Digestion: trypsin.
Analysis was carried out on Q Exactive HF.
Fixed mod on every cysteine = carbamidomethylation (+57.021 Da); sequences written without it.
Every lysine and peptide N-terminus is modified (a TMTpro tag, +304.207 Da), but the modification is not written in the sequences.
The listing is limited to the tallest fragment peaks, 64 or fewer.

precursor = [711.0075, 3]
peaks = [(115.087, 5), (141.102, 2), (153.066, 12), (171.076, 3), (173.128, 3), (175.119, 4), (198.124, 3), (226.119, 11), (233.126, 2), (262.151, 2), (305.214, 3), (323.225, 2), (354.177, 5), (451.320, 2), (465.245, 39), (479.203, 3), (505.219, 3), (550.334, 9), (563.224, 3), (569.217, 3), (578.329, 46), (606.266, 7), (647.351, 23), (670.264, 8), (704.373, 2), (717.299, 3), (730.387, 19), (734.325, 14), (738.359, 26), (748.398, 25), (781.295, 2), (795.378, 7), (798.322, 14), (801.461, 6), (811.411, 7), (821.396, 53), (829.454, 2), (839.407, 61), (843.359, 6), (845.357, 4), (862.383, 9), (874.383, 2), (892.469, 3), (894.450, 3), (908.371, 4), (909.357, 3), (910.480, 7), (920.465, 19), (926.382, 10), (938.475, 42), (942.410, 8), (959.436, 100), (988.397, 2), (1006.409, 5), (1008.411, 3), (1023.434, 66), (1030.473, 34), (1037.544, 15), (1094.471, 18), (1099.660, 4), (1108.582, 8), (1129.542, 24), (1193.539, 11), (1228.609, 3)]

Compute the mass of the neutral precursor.
(m/z − 1.00728) × 3 = 2130.001 Da.

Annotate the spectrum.
175.119: y1+ +R
262.151: y2+ +S
569.217: y4+ +M(ox)C
670.264: y5+ +T
798.322: y6+ +Q
926.382: y7+ +Q
1023.434: y8+ +P
1094.471: y9+ +A
1193.539: y10+ +V
465.245: b1+ +C
578.329: b2+ +I
738.359: b3+ +C
839.407: b4+ +T
938.475: b5+ +V
1037.544: b6+ +V
1108.582: b7+ +A
505.219: y4-CH4SO+
606.266: y5-CH4SO+
734.325: y6-CH4SO+
781.295: y6-NH3+
862.383: y7-CH4SO+
908.371: y7-H2O+
909.357: y7-NH3+
959.436: y8-CH4SO+
1006.409: y8-NH3+
1030.473: y9-CH4SO+
1129.542: y10-CH4SO+
1228.609: y11-CH4SO+
821.396: b4-H2O+
920.465: b5-H2O+
550.334: a2+
811.411: a4+
910.480: a5+
198.124: PQ-CO internal
226.119: PQ internal
354.177: PQQ internal
305.214: intact tag

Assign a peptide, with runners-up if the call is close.
CICTVVAPQQTM(ox)CSR
Match confidence: very high, 99%

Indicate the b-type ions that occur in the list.
b1, b2, b3, b4, b5, b6 and b7.

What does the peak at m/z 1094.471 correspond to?
m/z 1094.471 is assigned as y9+, that is, the last 9 residues (APQQTMCSR), charge 1+.